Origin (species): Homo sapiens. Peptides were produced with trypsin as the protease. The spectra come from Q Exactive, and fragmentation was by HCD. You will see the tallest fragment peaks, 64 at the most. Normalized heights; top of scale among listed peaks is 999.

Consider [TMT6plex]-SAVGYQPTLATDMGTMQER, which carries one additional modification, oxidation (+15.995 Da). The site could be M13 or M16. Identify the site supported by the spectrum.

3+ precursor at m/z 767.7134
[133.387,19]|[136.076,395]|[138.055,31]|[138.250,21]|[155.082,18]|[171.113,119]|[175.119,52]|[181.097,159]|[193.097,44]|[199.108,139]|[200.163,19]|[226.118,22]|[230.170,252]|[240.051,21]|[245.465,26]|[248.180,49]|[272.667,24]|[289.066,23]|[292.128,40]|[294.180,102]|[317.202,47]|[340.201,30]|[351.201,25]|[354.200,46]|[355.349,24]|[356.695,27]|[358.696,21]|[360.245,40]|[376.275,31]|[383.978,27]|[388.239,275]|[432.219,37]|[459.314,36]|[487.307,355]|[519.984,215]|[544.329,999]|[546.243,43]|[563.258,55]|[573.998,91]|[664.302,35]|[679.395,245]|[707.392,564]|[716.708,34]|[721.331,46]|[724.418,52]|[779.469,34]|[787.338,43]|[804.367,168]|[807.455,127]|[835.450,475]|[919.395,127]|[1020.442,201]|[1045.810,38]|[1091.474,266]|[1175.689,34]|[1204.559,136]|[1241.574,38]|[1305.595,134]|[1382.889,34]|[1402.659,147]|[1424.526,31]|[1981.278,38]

It is on M13, making the peptide [TMT6plex]-SAVGYQPTLATDM[Oxidation]GTMQER. The observation of y4 at 563.258, y5 at 664.302 and y6 at 721.331 is consistent with M13 and inconsistent with M16.

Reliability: 85%
Peak identities:
b4 544.33
b5 707.39
b6 835.45
imm. Y 136.08
b3 487.31
b2 388.24
y10-CH4SO 1091.47
cleaved tag 230.17
a5 679.40
y9-CH4SO 1020.44
y7-CH4SO 804.37
internal-PT-H2O 181.10
y13-CH4SO 1402.66
internal-PT 199.11
y11-CH4SO 1204.56
y8-CH4SO 919.40
a6 807.46
internal-AV 171.11
y4 563.26
y1 175.12
b1 317.20
y6 721.33
internal-YQ 292.13
a2 360.25
y3 432.22
a3 459.31
y5 664.30
internal-QP 226.12